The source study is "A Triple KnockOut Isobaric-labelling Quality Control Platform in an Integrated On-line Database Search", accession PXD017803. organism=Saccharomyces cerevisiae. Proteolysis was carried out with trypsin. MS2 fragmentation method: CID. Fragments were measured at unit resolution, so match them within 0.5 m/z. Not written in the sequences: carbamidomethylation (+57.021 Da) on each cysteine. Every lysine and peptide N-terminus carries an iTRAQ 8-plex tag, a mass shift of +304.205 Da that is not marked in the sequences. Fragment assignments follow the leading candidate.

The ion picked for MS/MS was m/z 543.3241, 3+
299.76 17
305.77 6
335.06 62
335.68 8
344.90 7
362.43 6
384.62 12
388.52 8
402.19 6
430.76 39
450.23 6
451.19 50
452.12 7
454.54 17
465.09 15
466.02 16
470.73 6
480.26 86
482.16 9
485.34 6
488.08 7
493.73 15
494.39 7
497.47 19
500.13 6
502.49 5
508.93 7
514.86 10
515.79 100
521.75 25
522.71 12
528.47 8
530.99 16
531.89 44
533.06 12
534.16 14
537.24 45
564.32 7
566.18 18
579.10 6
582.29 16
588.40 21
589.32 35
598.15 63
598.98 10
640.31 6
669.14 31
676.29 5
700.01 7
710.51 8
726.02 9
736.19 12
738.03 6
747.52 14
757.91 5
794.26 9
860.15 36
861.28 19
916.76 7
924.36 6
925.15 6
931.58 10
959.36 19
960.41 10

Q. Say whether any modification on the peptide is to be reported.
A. Yes, modified as follows: oxidation on M8.

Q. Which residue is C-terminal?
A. Lysine (K).

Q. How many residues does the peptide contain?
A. 9 residues long.

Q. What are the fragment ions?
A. 451.19 = y1 +K, 598.15 = y2 +M[+15.9949], 299.76 = y2^2+, 669.14 = y3 +A, 335.06 = y3^2+, 384.62 = y4^2+ +V, 676.29 = b3 +ELE, 860.15 = b5 +AL, 430.76 = b5^2+, 959.36 = b6 +V, 480.26 = b6^2+, 515.79 = b7^2+ +A, 589.32 = b8^2+ +M[+15.9949], 537.24 = p-18^3+, 452.12 = y1 M+1, 598.98 = y2 M+1, 861.28 = b5 M+1, 960.41 = b6 M+1

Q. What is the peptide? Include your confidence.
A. ELEALVAM[+15.9949]K [almost certain, 99%]